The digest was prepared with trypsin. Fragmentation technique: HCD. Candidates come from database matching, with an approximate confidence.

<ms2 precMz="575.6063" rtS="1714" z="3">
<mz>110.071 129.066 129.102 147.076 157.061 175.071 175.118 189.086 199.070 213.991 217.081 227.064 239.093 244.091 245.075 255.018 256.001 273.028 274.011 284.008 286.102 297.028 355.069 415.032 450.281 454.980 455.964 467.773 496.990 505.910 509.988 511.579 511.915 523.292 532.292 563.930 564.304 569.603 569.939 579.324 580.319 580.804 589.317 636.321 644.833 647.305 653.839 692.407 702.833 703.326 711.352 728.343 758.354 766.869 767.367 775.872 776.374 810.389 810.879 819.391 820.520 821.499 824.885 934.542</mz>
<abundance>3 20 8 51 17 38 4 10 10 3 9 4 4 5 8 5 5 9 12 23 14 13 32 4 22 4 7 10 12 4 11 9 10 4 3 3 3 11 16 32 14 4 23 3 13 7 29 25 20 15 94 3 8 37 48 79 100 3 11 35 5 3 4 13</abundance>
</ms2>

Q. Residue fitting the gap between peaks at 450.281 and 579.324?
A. Between the peaks lies a gap of 129.043, matching glutamate (E), for which the residue mass is 129.043.

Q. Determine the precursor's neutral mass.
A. Result 1723.797 Da; calc: (m/z − 1.00728) × 3.

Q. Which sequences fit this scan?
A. SSEDENENKIEFRK
Certainty: almost certain
Also possible: -

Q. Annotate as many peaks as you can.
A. 450.281 (y3 +FRK), 579.324 (y4 +E), 692.407 (y5 +I), 934.542 (y7 +NK), 467.773 (y7++), 532.292 (y8++ +E), 589.317 (y9++ +N), 653.839 (y10++ +E), 711.352 (y11++ +D), 775.872 (y12++ +E), 819.391 (y13++ +S), 175.071 (b2 +SS), 129.102 (y1-H2O), 523.292 (y8-H2O++), 580.804 (y9-NH3++), 644.833 (y10-H2O++), 702.833 (y11-NH3++), 766.869 (y12-H2O++), 767.367 (y12-NH3++), 810.389 (y13-H2O++), 810.879 (y13-NH3++), 157.061 (b2-H2O), 286.102 (b3-H2O), 147.076 (a2), 569.603 (precursor-H2O+++), 189.086 (int. SE-CO), 199.070 (int. SE-H2O), 217.081 (int. SE), 227.064 (int. ED-H2O), 244.091 (int. EN), 245.075 (int. ED), 569.939 (precursor-H2O+++ isotope), 776.374 (y12++ isotope)

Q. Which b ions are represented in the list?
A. b2.

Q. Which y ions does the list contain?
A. y3, y4, y5, y7, y8, y9, y10, y11, y12 and y13.

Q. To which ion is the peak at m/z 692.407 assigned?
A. m/z 692.407 = y5; the last 5 residues (IEFRK), charge 1+.

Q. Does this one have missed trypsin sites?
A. Cleavage was missed after K9 and R13, for a total of 2.